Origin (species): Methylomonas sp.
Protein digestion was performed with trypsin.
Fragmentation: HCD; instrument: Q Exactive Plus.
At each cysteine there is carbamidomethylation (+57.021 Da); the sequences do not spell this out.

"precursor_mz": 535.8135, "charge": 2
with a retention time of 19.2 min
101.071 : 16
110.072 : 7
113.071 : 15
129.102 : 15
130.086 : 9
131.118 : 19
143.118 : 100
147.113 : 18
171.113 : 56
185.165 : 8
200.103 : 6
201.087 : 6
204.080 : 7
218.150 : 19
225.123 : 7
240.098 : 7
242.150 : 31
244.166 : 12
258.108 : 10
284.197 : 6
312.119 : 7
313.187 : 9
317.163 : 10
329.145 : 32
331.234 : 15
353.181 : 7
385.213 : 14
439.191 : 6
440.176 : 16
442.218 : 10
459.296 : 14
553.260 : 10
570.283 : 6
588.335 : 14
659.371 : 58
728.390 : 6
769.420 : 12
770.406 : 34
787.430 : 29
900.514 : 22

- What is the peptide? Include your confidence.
  AVIQAEQLAK
Confidence: 0.99

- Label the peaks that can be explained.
  m/z 147.113: y1
m/z 218.150: y2
m/z 331.234: y3
m/z 459.296: y4
m/z 588.335: y5
m/z 659.371: y6
m/z 787.430: y7
m/z 900.514: y8
m/z 171.113: b2
m/z 284.197: b3
m/z 129.102: y1-H2O
m/z 130.086: y1-NH3
m/z 769.420: y7-H2O
m/z 770.406: y7-NH3
m/z 385.213: y7-H2O++
m/z 143.118: a2
m/z 200.103: QA internal
m/z 201.087: AE internal
m/z 240.098: EQ-H2O internal
m/z 242.150: IQ internal
m/z 258.108: EQ internal
m/z 313.187: IQA internal
m/z 329.145: QAE internal
m/z 101.071: Q immonium

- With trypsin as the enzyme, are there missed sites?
  It has none.

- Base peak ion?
  Peak m/z 143.118 -> a2: the first 2 residues (AV), charge 1+, minus CO.

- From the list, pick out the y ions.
  y1, y2, y3, y4, y5, y6, y7 and y8.